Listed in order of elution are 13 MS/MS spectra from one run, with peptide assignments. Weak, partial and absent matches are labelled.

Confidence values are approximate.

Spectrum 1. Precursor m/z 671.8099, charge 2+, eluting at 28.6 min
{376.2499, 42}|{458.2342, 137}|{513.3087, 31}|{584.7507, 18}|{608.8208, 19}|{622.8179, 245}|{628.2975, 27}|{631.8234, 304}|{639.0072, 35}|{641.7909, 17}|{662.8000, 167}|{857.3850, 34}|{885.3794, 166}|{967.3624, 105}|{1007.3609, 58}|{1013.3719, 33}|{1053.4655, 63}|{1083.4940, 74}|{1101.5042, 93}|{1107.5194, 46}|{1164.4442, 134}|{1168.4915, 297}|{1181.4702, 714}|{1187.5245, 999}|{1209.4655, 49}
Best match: [TMTpro]-AHY[Phospho]EPADR
How sure: 0.98
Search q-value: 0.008 | Species: Homo sapiens | Stretches of unproven order: Y3-E4, P5-A6
Identified fragments: 376.2499 -> b(1), 458.2342 -> y(4), 513.3087 -> b(2), 584.7507 -> b(7)(2+), 622.8179 -> precursor-H3PO4(2+), 662.8000 -> precursor-H2O(2+), 857.3850 -> a(4), 885.3794 -> b(4), 967.3624 -> y(7), 1053.4655 -> b(6), 1168.4915 -> b(7)

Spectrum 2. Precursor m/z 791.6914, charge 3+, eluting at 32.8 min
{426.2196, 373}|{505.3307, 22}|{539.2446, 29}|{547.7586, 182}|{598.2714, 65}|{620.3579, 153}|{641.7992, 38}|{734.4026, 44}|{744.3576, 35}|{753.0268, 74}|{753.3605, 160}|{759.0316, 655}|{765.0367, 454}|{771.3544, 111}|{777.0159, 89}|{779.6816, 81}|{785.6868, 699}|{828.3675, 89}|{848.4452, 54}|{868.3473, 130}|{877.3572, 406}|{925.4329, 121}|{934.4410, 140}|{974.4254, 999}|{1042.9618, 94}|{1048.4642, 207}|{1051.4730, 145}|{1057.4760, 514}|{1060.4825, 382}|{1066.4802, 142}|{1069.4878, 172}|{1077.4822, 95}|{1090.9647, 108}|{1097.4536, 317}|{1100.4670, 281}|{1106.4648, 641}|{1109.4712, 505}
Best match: [TMTpro]-SLDNNYST[Phospho]PNERGDHNR
How sure: 0.50
Not ruled out: [TMTpro]-SLDNNY[Phospho]STPNERGDHNR 0.30; [TMTpro]-SLDNNYS[Phospho]TPNERGDHNR 0.20
Species: Homo sapiens
Identified fragments (best match): 426.2196 -> y(3), 505.3307 -> b(2), 539.2446 -> y(9)-NH3(2+), 547.7586 -> y(9)(2+), 598.2714 -> y(5), 620.3579 -> b(3), 734.4026 -> b(4), 759.0316 -> precursor-H3PO4(3+), 771.3544 -> y(13)-H3PO4(2+), 785.6868 -> precursor-H2O(3+), 828.3675 -> y(14)-H3PO4(2+), 848.4452 -> b(5), 868.3473 -> y(14)-H2O(2+), 877.3572 -> y(14)(2+), 925.4329 -> b(14)-H3PO4(2+), 974.4254 -> b(14)(2+), 1042.9618 -> b(15)(2+), 1077.4822 -> y(9)-NH3, 1090.9647 -> b(16)-H2O(2+)

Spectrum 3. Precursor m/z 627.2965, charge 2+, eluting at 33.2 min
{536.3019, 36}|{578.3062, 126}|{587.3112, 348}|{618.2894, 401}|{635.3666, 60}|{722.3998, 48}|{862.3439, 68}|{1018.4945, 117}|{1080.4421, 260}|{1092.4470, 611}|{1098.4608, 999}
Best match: [TMTpro]-SGSVSNY[Phospho]R
How sure: 0.98
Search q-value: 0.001 | Species: Homo sapiens | Stretches of unproven order: G2-S3, N6-R8
Identified fragments: 536.3019 -> b(3), 578.3062 -> precursor-H3PO4(2+), 618.2894 -> precursor-H2O(2+), 635.3666 -> b(4), 722.3998 -> b(5), 862.3439 -> y(7)

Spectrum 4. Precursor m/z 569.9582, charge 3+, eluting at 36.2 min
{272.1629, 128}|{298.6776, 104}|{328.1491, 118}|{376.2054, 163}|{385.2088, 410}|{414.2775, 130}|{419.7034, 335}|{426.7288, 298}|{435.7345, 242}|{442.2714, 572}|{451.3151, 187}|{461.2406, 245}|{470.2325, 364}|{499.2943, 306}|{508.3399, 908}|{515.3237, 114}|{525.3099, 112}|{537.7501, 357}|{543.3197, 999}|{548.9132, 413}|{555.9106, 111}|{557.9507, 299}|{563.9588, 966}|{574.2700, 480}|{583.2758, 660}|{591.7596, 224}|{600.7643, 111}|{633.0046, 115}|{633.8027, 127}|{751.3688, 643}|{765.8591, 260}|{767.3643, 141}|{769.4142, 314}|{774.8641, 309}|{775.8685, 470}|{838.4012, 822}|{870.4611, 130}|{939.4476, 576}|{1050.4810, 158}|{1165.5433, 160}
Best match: [TMTpro]-HTPETSY[Phospho]GK[TMTpro]
How sure: 0.99
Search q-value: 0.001 | Species: Homo sapiens | Stretches of unproven order: P3-E4
Identified fragments: 272.1629 -> b(2)(2+), 328.1491 -> internal-TPE, 376.2054 -> b(4)-H2O(2+), 385.2088 -> b(4)(2+), 414.2775 -> a(1), 419.7034 -> y(4)(2+), 426.7288 -> b(5)-H2O(2+), 435.7345 -> b(5)(2+), 442.2714 -> b(1), 451.3151 -> y(1), 470.2325 -> y(5)(2+), 508.3399 -> y(2), 515.3237 -> a(2), 525.3099 -> b(2)-H2O, 543.3197 -> b(2), 563.9588 -> precursor-H2O(3+), 574.2700 -> y(7)-H2O(2+), 583.2758 -> y(7)(2+), 591.7596 -> b(7)-H2O(2+), 600.7643 -> b(7)(2+), 633.8027 -> y(8)(2+), 751.3688 -> y(3), 769.4142 -> b(4), 838.4012 -> y(4), 870.4611 -> b(5), 939.4476 -> y(5), 1050.4810 -> y(6)-H2O, 1165.5433 -> y(7)

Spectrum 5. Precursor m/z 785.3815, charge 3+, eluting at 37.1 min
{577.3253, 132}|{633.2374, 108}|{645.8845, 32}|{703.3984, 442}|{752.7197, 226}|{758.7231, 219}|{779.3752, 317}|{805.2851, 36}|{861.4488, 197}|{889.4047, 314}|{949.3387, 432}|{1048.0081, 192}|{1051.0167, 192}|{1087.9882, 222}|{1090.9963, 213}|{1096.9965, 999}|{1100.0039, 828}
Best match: [TMTpro]-GQSPPSK[TMTpro]DGSGDY[Phospho]QSR
How sure: 0.90
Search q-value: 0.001 | Species: Homo sapiens | Stretches of unproven order: G1-S3, P4-K7, G9-S10, G11-D12, Y13-R16
Identified fragments: 577.3253 -> b(3), 633.2374 -> y(4), 645.8845 -> b(7)(2+), 703.3984 -> b(8)(2+), 752.7197 -> precursor-H3PO4(3+), 779.3752 -> precursor-H2O(3+), 805.2851 -> y(6), 861.4488 -> b(12)(2+), 889.4047 -> y(13)(2+), 949.3387 -> y(8)

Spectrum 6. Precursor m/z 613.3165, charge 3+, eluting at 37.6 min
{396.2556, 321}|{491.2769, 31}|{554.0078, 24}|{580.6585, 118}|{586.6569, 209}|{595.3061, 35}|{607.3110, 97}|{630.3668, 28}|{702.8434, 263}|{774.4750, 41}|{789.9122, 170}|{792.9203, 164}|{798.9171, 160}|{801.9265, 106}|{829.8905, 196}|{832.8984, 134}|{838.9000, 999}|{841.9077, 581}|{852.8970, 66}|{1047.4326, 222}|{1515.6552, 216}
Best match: [TMTpro]-EGPY[Phospho]SEPSK[TMTpro]R
How sure: 0.90
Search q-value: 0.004 | Species: Homo sapiens | Stretches of unproven order: P3-E6, P7-R10
Identified fragments: 396.2556 -> y(4)(2+), 491.2769 -> b(2), 580.6585 -> precursor-H3PO4(3+), 607.3110 -> precursor-H2O(3+), 702.8434 -> y(9)(2+), 774.4750 -> y(4)-NH3, 1047.4326 -> b(6)

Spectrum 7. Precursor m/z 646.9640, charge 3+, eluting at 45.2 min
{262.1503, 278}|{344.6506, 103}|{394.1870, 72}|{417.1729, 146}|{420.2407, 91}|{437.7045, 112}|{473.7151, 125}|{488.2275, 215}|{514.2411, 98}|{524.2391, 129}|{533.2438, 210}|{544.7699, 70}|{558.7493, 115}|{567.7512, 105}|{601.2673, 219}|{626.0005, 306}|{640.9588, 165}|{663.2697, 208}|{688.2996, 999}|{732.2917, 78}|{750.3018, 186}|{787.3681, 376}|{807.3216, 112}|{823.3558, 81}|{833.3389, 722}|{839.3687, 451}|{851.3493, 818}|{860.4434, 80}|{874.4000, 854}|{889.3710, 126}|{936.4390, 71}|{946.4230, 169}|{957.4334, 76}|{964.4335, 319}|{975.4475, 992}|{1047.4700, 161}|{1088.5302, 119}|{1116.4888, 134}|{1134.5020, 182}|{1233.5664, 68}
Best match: [TMTpro]-DY[Phospho]STLTSVSSHDSR
How sure: 0.99
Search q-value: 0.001 | Species: Homo sapiens | Stretches of unproven order: H11-D12, S13-R14
Identified fragments: 262.1503 -> y(2), 344.6506 -> y(6)(2+), 394.1870 -> y(7)(2+), 420.2407 -> b(1), 437.7045 -> y(8)(2+), 488.2275 -> y(9)(2+), 514.2411 -> y(4), 544.7699 -> y(10)(2+), 601.2673 -> y(5), 640.9588 -> precursor-H2O(3+), 663.2697 -> b(2), 688.2996 -> y(6), 732.2917 -> b(3)-H2O, 750.3018 -> b(3), 787.3681 -> y(7), 823.3558 -> a(4), 833.3389 -> b(4)-H2O, 839.3687 -> b(12)(2+), 851.3493 -> b(4), 874.4000 -> y(8), 936.4390 -> a(5), 946.4230 -> b(5)-H2O, 957.4334 -> y(9)-H2O, 964.4335 -> b(5), 975.4475 -> y(9), 1047.4700 -> b(6)-H2O, 1088.5302 -> y(10), 1134.5020 -> b(7)-H2O, 1233.5664 -> b(8)-H2O

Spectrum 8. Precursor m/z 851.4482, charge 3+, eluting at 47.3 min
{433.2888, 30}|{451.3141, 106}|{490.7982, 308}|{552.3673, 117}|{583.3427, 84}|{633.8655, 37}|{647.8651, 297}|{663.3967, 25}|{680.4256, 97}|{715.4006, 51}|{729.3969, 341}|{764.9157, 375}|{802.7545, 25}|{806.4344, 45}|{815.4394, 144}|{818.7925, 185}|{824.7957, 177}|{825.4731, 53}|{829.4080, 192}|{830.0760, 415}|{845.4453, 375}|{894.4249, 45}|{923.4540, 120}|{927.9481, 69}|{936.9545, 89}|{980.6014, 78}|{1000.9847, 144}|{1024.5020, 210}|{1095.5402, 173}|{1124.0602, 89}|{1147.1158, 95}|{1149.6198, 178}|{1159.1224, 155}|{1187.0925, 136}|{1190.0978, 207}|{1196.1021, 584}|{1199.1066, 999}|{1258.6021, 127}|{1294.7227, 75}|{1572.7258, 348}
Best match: [TMTpro]-GK[TMTpro]ADGGAEYATY[Phospho]QTK[TMTpro]
How sure: 0.99
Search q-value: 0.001 | Stretches of unproven order: G1-A3, G5-A7, T14-K15
Identified fragments: 433.2888 -> b(3)(2+), 552.3673 -> y(2), 583.3427 -> b(7)(2+), 647.8651 -> b(8)(2+), 663.3967 -> y(3)-NH3, 680.4256 -> y(3), 729.3969 -> b(9)(2+), 764.9157 -> b(10)(2+), 806.4344 -> b(11)-H2O(2+), 815.4394 -> b(11)(2+), 818.7925 -> precursor-H3PO4(3+), 845.4453 -> precursor-H2O(3+), 923.4540 -> y(4), 927.9481 -> b(12)-H2O(2+), 936.9545 -> b(12)(2+), 980.6014 -> b(4), 1000.9847 -> b(13)(2+), 1024.5020 -> y(5), 1095.5402 -> y(6), 1258.6021 -> y(7), 1294.7227 -> b(8), 1572.7258 -> y(11)

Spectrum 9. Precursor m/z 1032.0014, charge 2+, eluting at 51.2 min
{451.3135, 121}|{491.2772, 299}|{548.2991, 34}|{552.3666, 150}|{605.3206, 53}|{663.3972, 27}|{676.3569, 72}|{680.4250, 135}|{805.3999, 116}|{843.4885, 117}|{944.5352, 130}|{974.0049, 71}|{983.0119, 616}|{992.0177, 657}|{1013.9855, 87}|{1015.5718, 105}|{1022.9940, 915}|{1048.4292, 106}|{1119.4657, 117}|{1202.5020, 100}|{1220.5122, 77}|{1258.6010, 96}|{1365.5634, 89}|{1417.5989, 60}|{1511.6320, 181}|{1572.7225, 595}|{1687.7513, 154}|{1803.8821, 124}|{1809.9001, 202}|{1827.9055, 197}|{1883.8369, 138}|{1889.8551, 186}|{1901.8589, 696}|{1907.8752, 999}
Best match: [TMTpro]-ADGGAEY[Phospho]ATYQTK[TMTpro]
How sure: 0.99
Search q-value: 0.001 | Stretches of unproven order: T12-K13
Identified fragments: 491.2772 -> b(2), 548.2991 -> b(3), 552.3666 -> y(2), 605.3206 -> b(4), 663.3972 -> y(3)-NH3, 676.3569 -> b(5), 680.4250 -> y(3), 805.3999 -> b(6), 843.4885 -> y(4), 944.5352 -> y(5), 983.0119 -> precursor-H3PO4(2+), 1015.5718 -> y(6), 1022.9940 -> precursor-H2O(2+), 1048.4292 -> b(7), 1119.4657 -> b(8), 1202.5020 -> b(9)-H2O, 1220.5122 -> b(9), 1258.6010 -> y(7), 1365.5634 -> b(10)-H2O, 1511.6320 -> b(11), 1572.7225 -> y(11), 1687.7513 -> y(12)

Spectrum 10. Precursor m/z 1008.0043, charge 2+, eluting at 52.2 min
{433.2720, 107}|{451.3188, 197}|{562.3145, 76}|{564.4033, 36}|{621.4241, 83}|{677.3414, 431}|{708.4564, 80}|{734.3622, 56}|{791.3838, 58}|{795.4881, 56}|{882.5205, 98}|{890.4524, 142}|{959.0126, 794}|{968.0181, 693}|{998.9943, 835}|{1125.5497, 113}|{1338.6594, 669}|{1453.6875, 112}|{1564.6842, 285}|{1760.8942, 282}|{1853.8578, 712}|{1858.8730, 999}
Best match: [TMTpro]-QEDGGVY[Phospho]SSSGLK[TMTpro]
How sure: 0.99
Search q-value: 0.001 | Species: Homo sapiens | Stretches of unproven order: none
Identified fragments: 433.2720 -> b(1), 451.3188 -> y(1), 562.3145 -> b(2), 564.4033 -> y(2), 621.4241 -> y(3), 677.3414 -> b(3), 708.4564 -> y(4), 734.3622 -> b(4), 791.3838 -> b(5), 795.4881 -> y(5), 882.5205 -> y(6), 890.4524 -> b(6), 959.0126 -> precursor-H3PO4(2+), 998.9943 -> precursor-H2O(2+), 1125.5497 -> y(7), 1338.6594 -> y(10), 1453.6875 -> y(11), 1564.6842 -> b(12)

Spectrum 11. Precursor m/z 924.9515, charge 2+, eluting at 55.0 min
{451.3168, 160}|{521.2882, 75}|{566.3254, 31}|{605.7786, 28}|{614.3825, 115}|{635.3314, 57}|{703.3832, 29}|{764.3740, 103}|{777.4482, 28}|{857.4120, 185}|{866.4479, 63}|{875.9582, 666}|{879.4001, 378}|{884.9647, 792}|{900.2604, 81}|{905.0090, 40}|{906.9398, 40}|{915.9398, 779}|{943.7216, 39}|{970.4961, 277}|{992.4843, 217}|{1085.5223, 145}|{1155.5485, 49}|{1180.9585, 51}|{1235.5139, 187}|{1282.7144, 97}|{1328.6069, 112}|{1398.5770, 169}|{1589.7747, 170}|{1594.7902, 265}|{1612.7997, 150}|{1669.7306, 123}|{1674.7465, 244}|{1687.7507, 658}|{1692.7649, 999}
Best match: [TMTpro]-SENEDIY[Phospho]YK[TMTpro]
How sure: 0.98
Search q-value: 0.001 | Species: Homo sapiens | Stretches of unproven order: S1-E2
Identified fragments: 451.3168 -> y(1), 521.2882 -> b(2), 614.3825 -> y(2), 635.3314 -> b(3), 764.3740 -> b(4), 857.4120 -> y(3), 875.9582 -> precursor-H3PO4(2+), 879.4001 -> b(5), 915.9398 -> precursor-H2O(2+), 970.4961 -> y(4), 992.4843 -> b(6), 1085.5223 -> y(5), 1235.5139 -> b(7), 1328.6069 -> y(7), 1398.5770 -> b(8)

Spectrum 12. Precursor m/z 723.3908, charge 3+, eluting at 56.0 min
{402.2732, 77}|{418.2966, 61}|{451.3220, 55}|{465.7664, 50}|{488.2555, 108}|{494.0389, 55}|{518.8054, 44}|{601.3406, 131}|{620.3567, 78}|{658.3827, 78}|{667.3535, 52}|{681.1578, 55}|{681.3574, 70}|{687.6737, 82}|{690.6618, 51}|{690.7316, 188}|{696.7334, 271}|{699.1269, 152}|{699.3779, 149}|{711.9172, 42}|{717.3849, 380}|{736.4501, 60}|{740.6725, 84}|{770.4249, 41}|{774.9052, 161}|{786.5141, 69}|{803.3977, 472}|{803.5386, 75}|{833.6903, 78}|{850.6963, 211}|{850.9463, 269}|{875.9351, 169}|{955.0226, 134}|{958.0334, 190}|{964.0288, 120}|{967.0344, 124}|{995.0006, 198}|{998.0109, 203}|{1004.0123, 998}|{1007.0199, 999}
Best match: [TMTpro]-LSDSY[Phospho]SNTLPVRK[TMTpro]
How sure: 0.85
Not ruled out: other 0.15
Species: Homo sapiens | Stretches of unproven order: S2-D3, S4-L9, P10-R12
Identified fragments: 402.2732 -> y(4)(2+), 418.2966 -> b(1), 451.3220 -> y(1), 620.3567 -> b(3), 690.7316 -> precursor-H3PO4(3+), 717.3849 -> precursor-H2O(3+), 774.9052 -> y(10)(2+), 786.5141 -> y(4)-NH3, 803.5386 -> y(4), 875.9351 -> y(12)(2+)

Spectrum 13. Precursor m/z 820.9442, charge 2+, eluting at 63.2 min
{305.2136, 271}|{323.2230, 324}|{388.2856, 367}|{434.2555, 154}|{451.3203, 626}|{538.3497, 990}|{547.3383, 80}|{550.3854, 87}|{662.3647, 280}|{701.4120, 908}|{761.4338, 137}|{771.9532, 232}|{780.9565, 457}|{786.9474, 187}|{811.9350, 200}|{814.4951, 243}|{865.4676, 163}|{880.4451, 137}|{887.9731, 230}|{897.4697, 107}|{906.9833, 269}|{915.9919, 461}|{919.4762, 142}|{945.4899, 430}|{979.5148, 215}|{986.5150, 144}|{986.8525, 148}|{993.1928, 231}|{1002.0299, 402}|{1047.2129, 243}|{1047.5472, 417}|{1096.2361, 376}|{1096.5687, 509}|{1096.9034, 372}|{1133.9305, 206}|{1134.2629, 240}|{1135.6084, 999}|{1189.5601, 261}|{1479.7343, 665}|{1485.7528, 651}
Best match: [TMTpro]-EIDVSY[Phospho]VK[TMTpro]
How sure: 0.75
Not ruled out: [TMTpro]-EIDVS[Phospho]YVK[TMTpro] 0.20
Species: Homo sapiens
Identified fragments (best match): 305.2136 -> whole tag, 434.2555 -> b(1), 451.3203 -> y(1), 547.3383 -> b(2), 550.3854 -> y(2), 662.3647 -> b(3), 761.4338 -> b(4), 771.9532 -> precursor-H3PO4(2+), 811.9350 -> precursor-H2O(2+), 880.4451 -> y(4), 979.5148 -> y(5)

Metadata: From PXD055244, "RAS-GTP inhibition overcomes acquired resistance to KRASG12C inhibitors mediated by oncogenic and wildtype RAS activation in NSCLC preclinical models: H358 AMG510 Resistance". Organism: Homo sapiens. Conditions of this sample: strain: NCI-H358; material: cells; mixed: parental and AMG510-resistant cells, untreated or AMG510-treated, 3 replicates each. The protein sample was treated with trypsin for digestion. Mass spectrometer used: Q Exactive.